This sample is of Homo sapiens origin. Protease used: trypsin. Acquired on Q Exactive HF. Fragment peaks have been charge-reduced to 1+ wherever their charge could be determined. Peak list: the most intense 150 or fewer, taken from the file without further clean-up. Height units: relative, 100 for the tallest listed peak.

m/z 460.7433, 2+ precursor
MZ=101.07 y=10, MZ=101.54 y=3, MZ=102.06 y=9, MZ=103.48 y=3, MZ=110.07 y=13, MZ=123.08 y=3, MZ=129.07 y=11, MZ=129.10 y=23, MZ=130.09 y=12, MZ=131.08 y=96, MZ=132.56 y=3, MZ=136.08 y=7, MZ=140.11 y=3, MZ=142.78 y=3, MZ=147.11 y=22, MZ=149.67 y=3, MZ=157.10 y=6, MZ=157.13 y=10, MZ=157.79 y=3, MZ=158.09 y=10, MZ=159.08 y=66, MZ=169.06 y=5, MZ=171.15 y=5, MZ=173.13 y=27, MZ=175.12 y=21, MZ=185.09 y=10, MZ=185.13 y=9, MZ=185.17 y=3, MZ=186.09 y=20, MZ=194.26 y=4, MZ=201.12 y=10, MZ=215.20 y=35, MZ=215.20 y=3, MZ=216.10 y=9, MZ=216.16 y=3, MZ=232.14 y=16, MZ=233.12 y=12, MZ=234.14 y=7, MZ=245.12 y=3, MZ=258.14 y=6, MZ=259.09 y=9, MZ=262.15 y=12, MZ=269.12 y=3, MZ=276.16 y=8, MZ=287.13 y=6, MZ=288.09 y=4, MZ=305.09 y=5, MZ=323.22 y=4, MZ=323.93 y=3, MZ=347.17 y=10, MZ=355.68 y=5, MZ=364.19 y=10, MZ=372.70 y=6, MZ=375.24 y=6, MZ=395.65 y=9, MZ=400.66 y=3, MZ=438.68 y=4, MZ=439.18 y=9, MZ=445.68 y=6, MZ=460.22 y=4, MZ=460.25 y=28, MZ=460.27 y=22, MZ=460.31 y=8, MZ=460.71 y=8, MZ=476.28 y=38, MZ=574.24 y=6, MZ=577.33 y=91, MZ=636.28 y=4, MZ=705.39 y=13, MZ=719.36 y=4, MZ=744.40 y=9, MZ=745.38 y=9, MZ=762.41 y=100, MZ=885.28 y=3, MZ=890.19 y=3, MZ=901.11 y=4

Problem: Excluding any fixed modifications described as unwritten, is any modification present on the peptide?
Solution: No, there is none to report.

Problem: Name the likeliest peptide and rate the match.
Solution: {"SAGQTTLSR": "99%"}

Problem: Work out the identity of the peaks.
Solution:
y7 762.41
a2 131.08
y5 577.33
b2 159.08
y4 476.28
int. LS-CO 173.13
y1 175.12
int. GQ 186.09
y6 705.39
y2 262.15
int. AG 129.07
int. LS 201.12
imm Q 101.07
y1-NH3 158.09
b3 216.10
y7-H2O 744.40
y7-NH3 745.38
y7-H2O(2+) 372.70
y3 375.24
int. GQT 287.13
int. GQT-H2O 269.12
y2-NH3 245.12

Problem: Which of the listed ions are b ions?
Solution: b2 and b3.

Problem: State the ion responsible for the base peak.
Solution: m/z 762.41 is identified as y7, representing the last 7 residues (GQTTLSR), charge 1+.